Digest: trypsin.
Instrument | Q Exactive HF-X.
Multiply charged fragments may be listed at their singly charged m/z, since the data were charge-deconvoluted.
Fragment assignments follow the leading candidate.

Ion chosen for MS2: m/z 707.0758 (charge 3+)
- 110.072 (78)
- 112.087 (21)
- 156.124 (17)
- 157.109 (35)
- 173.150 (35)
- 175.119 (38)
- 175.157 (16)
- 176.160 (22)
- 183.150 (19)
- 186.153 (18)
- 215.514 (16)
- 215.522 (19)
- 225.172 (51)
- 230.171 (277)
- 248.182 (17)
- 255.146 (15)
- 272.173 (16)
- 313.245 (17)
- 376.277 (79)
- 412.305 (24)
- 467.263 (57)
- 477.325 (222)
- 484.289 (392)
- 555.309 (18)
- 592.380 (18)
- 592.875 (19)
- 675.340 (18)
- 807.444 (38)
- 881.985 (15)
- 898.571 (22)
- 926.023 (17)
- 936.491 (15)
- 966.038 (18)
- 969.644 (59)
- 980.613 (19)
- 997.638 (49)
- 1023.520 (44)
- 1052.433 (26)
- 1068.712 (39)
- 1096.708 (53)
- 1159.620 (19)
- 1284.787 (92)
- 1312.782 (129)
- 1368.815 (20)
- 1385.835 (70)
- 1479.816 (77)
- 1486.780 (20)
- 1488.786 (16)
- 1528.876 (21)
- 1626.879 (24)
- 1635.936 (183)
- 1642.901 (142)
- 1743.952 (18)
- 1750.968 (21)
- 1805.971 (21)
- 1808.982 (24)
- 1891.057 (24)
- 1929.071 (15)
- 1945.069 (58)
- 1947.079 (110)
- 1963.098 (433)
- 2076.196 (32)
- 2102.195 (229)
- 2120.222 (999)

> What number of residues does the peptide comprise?
Residues: 15.

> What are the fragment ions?
y1 +K[+229.1629] (376.277) | y2 +T (477.325) | y5 +TND (807.444) | y6 +E (936.491) | y7 +S (1023.520) | y11 (1635.936) | y12 +D (1750.968) | b4 (484.289) | b6 +GK[+229.1629] (898.571) | b7 +V (997.638) | b8 +V (1096.708) | b10 +SE (1312.782) | b13 +TND (1642.901) | b14 +T (1743.952) | b4-17 (467.263) | b7-17 (980.613) | a7 (969.644) | a8 (1068.712) | a10 (1284.787) | immonium R-17 (112.087) | intact tag (230.171)

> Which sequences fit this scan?
#1 RIVDGK[+229.1629]VVSETNDTK[+229.1629] (99%)

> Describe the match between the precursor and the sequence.
Calculation gives m/z 707.0756, hence an error of +0.3 ppm.

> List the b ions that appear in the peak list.
b4, b6, b7, b8, b10, b13 and b14.

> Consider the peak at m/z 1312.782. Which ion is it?
m/z 1312.782, ion b10, the first 10 residues (RIVDGKVVSE), charge 1+.